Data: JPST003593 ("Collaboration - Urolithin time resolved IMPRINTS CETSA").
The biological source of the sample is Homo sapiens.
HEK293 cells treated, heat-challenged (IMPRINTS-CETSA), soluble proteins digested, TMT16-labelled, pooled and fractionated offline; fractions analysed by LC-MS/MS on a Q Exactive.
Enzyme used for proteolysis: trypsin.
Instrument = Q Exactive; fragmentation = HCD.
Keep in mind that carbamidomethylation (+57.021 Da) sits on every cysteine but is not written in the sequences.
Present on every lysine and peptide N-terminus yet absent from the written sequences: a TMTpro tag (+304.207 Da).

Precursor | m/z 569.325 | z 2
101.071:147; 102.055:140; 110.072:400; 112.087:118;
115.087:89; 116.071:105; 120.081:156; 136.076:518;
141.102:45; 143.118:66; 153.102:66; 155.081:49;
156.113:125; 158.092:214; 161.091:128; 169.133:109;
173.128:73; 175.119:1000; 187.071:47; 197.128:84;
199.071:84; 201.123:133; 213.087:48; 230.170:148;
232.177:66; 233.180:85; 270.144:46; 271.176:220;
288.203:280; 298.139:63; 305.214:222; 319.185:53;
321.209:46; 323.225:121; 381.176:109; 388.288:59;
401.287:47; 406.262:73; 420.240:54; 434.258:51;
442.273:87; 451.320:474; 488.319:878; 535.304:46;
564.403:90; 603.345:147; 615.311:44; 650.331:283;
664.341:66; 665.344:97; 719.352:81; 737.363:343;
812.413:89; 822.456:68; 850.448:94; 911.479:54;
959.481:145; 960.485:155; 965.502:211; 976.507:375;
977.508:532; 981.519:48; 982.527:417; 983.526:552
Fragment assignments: 175.119 = y1, 288.203 = y2, 401.287 = y3, 488.319 = y4, 603.345 = y5, 406.262 = b1, 535.304 = b2, 650.331 = b3, 737.363 = b4, 850.448 = b5, 158.092 = y1-NH3, 271.176 = y2-NH3, 719.352 = b4-H2O, 822.456 = a5, 102.055 = imm. E, 112.087 = imm. R-NH3, 305.214 = whole tag
Candidates:
#1 TEDSLLR | 99%
Modified residues: only the fixed ones
Intensity explained: 38%
Backbone bonds with an ion: 6 of 6
From protein: DNA (cytosine-5)-methyltransferase 1 (DNMT1, P26358)
Taxon: Homo sapiens
Cleavage: one end was not made by the enzyme
Order taken from the database: none